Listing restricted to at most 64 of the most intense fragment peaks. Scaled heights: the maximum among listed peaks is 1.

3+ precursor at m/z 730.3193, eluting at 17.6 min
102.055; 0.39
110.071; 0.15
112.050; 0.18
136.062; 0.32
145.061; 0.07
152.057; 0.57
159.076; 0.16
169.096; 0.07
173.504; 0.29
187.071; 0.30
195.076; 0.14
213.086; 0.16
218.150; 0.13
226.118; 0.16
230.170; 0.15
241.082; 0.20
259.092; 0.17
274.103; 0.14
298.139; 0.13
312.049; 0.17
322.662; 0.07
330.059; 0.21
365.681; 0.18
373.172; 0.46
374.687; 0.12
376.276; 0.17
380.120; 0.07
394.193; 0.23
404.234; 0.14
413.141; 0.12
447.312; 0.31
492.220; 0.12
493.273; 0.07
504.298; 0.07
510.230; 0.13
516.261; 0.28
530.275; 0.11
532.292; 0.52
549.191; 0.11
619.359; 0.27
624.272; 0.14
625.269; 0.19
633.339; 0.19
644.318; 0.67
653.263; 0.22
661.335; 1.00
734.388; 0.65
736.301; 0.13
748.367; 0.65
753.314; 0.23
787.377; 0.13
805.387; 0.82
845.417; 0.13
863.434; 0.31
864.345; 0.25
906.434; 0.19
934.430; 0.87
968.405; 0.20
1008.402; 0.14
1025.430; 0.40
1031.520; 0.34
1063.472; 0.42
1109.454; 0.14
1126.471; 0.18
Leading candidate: [TMT6plex]-SSQESGEETGSQENHPQE
Chance of being right: 99%
Monoisotopic mass: 2187.9355 Da
Precursor error: +0.3 ppm
Bonds covered: 13 of 17
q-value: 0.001
From protein: Secretogranin-1 (CHGB, P05060)
Organism: Homo sapiens
Precursor neutral mass: 2187.936 Da
Peak annotations:
102.055; 0.39 <imm E>
110.071; 0.15 <imm H>
112.050; 0.18 <none>
136.062; 0.32 <none>
145.061; 0.07 <int(SG)>
152.057; 0.57 <none>
159.076; 0.16 <int(TG)>
169.096; 0.07 <none>
173.504; 0.29 <none>
187.071; 0.30 <int(GE)>
195.076; 0.14 <none>
213.086; 0.16 <none>
218.150; 0.13 <none>
226.118; 0.16 <int(PQ)>
230.170; 0.15 <intact tag>
241.082; 0.20 <none>
259.092; 0.17 <y_2-17>
274.103; 0.14 <int(ESG)>
298.139; 0.13 <none>
312.049; 0.17 <none>
322.662; 0.07 <none>
330.059; 0.21 <none>
365.681; 0.18 <none>
373.172; 0.46 <y_3>
374.687; 0.12 <none>
376.276; 0.17 <none>
380.120; 0.07 <none>
394.193; 0.23 <none>
404.234; 0.14 <b_2>
413.141; 0.12 <none>
447.312; 0.31 <none>
492.220; 0.12 <y_4-18>
493.273; 0.07 <none>
504.298; 0.07 <a_3>
510.230; 0.13 <y_4>
516.261; 0.28 <none>
530.275; 0.11 <none>
532.292; 0.52 <b_3>
549.191; 0.11 <none>
619.359; 0.27 <none>
624.272; 0.14 <y_5>
625.269; 0.19 <none>
633.339; 0.19 <a_4>
644.318; 0.67 <none>
653.263; 0.22 <none>
661.335; 1.00 <b_4>
734.388; 0.65 <none>
736.301; 0.13 <none>
748.367; 0.65 <b_5>
753.314; 0.23 <y_6>
787.377; 0.13 <b_6-18>
805.387; 0.82 <b_6>
845.417; 0.13 <none>
863.434; 0.31 <none>
864.345; 0.25 <y_7-17>
906.434; 0.19 <a_7>
934.430; 0.87 <b_7>
968.405; 0.20 <y_8>
1008.402; 0.14 <y_9-17>
1025.430; 0.40 <y_9>
1031.520; 0.34 <none>
1063.472; 0.42 <b_8>
1109.454; 0.14 <y_10-17>
1126.471; 0.18 <y_10>

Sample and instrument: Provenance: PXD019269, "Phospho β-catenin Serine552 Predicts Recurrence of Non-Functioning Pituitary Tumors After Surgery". This one is from Homo sapiens. Sample conditions: material: pituitary tumour tissue; clinical group: non-functioning pituitary tumour; extract: TiO2 phosphopeptide enrichment; tmt channels: non-invasive/non-recurrent (126), invasive (127, 129), recurrent (130); fraction: bRPLC fraction 7. Cleaved with trypsin. Note that the data were acquired on LTQ Orbitrap with HCD fragmentation.